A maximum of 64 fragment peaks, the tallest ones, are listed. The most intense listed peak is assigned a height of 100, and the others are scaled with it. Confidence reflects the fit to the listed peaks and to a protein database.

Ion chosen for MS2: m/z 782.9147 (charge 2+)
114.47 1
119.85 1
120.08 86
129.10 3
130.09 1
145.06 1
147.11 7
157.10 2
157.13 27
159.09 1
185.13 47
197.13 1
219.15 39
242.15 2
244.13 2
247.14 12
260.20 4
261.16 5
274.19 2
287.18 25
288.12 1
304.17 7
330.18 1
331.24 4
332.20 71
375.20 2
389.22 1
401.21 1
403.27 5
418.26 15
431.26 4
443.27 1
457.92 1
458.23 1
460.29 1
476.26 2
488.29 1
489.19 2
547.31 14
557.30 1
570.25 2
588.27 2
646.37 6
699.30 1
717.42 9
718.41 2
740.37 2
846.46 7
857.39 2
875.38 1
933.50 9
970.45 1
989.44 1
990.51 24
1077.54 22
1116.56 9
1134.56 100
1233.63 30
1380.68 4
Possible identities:
  ALFVGSGSEAVESALK (confidence 99%)
Modifications: none; Elemental formula: C69H113N17O24; Precursor mass error: +0.3 ppm; Bond coverage: 13 of 15; Precursor neutral mass: 1563.815 Da; Order not shown by the fragments: A1-L2, E9-A10
Peak identities: y1 at 147.11, y2 at 260.20, y3 at 331.24, y4 at 418.26, y5 at 547.31, y6 at 646.37, y8 at 846.46, y9 at 933.50, y10 at 990.51, y11 at 1077.54, y12 at 1134.56, y13 at 1233.63, b2 at 185.13, b3 at 332.20, b4 at 431.26, b5 at 488.29, y1-H2O at 129.10, y1-NH3 at 130.09, y12-H2O at 1116.56, a2 at 157.13, a4 at 403.27, a5 at 460.29, internal-GS at 145.06, internal-VG at 157.10, internal-FV-CO at 219.15, internal-VGS at 244.13, internal-FV at 247.14, internal-LF at 261.16, internal-SEA at 288.12, internal-FVG at 304.17, F immonium at 120.08

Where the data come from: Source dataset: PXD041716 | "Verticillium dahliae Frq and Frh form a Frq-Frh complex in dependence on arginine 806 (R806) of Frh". Sample source (organism): Verticillium dahliae JR2. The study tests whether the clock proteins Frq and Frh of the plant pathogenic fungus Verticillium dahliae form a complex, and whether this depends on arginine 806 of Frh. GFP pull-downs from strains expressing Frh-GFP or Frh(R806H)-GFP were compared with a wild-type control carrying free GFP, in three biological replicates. Recorded for this sample: strain: JR2; material: mycelium; medium: simulated xylem medium; time: 2 days; extract: GFP pull-down eluate. The enzyme used for digestion was trypsin. Note that the instrument was Q Exactive HF. Multiply charged fragments may be listed at their singly charged m/z, since the data were charge-deconvoluted.